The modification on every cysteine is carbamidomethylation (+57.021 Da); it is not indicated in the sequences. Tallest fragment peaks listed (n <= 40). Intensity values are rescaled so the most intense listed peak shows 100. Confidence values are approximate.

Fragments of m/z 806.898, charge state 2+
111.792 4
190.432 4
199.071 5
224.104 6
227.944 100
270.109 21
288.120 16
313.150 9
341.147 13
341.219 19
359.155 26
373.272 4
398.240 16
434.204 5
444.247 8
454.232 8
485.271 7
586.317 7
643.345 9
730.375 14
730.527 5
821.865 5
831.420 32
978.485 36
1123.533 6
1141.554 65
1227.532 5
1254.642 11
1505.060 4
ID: ESAAIYFTSGTSGPPK (99%)
PTMs: none
Elemental formula: C72H109N17O25
Calculated mass: 1611.7781 Da
Bond coverage: 11 of 15
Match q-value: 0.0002
Source protein: Acyl-coenzyme A synthetase ACSM2, mitochondrial (Acsm2, Q8K0L3)
Organism: Mus musculus
Residues whose order the peaks leave open: E1-A3, P14-K16
Matched peaks: 341.219 y_3, 398.240 y_4, 485.271 y_5, 586.317 y_6, 643.345 y_7, 730.375 y_8, 831.420 y_9, 978.485 y_10, 1141.554 y_11, 1254.642 y_12, 288.120 b_3, 359.155 b_4, 1123.533 y_11-H2O, 199.071 b_2-H2O, 270.109 b_3-H2O, 341.147 b_4-H2O, 454.232 b_5-H2O

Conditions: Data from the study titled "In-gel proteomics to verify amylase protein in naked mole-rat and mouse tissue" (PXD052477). Organisms in this study: Mus musculus and Heterocephalus glaber. Sample conditions: extract: in-gel tryptic digest. Cleaved with trypsin. Instrument = Orbitrap Exploris 480; fragmentation = HCD.